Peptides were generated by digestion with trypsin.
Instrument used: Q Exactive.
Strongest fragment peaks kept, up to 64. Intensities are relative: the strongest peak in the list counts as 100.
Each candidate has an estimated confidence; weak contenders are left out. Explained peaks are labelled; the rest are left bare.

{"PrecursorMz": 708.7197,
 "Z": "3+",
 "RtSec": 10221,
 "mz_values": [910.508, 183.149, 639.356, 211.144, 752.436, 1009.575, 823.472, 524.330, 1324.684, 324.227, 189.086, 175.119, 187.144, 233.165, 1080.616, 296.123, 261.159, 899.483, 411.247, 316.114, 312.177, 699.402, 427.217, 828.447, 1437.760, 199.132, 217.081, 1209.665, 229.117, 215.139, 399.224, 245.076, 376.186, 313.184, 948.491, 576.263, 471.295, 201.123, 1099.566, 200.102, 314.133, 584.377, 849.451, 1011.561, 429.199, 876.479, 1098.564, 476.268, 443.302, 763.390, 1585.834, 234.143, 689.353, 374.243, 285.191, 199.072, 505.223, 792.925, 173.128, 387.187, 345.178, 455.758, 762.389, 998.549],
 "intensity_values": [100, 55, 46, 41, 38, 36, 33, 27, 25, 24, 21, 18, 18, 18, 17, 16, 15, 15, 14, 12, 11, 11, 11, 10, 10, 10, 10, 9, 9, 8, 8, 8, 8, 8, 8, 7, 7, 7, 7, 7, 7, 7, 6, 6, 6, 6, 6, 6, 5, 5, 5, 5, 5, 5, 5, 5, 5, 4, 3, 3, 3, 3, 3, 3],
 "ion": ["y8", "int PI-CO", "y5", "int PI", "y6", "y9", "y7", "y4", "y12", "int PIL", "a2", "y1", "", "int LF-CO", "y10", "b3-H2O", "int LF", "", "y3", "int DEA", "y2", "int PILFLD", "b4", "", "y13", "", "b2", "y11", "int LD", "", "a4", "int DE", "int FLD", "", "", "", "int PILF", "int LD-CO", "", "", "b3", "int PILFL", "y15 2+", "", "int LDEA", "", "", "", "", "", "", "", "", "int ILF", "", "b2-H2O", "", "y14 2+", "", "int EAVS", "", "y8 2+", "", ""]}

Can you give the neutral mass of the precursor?
Evaluating 3 × (m/z − 1.00728) gives 2123.137 Da.

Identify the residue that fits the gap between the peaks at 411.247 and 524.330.
Gap: 113.083 | Match: leucine or isoleucine (L/I) | Residue mass: 113.084

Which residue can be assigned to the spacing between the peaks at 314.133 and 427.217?
The gap is 113.084, which matches leucine or isoleucine (L/I), residue mass 113.084.

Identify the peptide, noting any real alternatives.
DTPILFLDEAVSALDIVHR
Est. probability: 0.90